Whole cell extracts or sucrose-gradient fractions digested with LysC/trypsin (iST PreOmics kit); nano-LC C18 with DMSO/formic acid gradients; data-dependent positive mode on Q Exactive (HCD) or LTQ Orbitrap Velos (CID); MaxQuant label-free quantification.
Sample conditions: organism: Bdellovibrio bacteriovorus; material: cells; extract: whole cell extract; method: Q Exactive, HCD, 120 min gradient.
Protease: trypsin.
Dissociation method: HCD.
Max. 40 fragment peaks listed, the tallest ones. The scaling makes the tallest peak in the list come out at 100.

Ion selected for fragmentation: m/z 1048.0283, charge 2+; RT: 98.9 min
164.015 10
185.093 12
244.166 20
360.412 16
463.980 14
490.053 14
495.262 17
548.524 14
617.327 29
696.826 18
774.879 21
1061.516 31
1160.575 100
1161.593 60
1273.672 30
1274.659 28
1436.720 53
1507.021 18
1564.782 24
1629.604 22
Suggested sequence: TTASGLQYIVEK[Carboxymethyl]EGTGASPK (weak)
Peak labels: {"y2": 244.166, "y7": 617.327, "y10": 1061.516, "y11": 1160.575, "y12": 1273.672, "y13": 1436.720, "y14": 1564.782, "b2-18": 185.093}